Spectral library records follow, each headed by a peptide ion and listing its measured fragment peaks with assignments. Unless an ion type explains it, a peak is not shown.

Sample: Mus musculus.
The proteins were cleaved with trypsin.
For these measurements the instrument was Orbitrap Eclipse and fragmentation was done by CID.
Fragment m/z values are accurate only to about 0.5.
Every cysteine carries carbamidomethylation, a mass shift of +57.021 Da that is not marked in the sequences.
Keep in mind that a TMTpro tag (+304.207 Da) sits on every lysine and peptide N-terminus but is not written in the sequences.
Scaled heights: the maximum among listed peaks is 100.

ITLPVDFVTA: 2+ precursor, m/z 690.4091
632.3 84 b3
681.5 100 p-H2O^2
748.5 36 y7
828.6 27 b5
943.6 50 b6
1090.5 68 b7
1189.7 66 b8
Certainty: 99%